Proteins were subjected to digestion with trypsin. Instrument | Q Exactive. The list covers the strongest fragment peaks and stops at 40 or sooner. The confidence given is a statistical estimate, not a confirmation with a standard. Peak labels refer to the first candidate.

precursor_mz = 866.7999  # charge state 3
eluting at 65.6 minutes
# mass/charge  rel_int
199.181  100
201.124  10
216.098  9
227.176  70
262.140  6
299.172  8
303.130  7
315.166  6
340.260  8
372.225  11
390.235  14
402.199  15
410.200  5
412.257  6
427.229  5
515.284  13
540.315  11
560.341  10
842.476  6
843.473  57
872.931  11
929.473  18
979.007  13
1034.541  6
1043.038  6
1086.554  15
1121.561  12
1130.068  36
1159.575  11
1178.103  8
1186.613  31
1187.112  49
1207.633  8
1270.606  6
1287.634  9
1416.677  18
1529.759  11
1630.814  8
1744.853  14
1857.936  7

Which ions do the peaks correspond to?
262.140  y2 +DK
390.235  y3 +K
560.341  y5 +GI
843.473  y7 +PW
1159.575  y10 +SND
1287.634  y11 +Q
1416.677  y12 +E
1529.759  y13 +L
1630.814  y14 +T
1744.853  y15 +N
872.931  y15^2
1857.936  y16 +I
929.473  y16^2
979.007  y17^2 +V
1043.038  y18^2 +Q
1086.554  y19^2 +S
1130.068  y20^2 +S
1186.613  y21^2 +I
227.176  b2 +LI
340.260  b3 +I
372.225  y3-H2O
1270.606  y11-NH3
1121.561  y20-NH3^2
1178.103  y21-NH3^2
199.181  a2
201.124  int IS
216.098  int SQ
303.130  int SSQ
315.166  int SQV
402.199  int SSQV
1187.112  y21^2 isotope

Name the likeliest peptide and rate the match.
{"LIISSQVINTLEQSNDPWGIKDK": 0.99}

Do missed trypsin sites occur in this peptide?
Yes, 1: after K21.

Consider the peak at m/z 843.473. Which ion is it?
The ion observed at m/z 843.473 is y7. It represents the last 7 residues (PWGIKDK), charge 1+.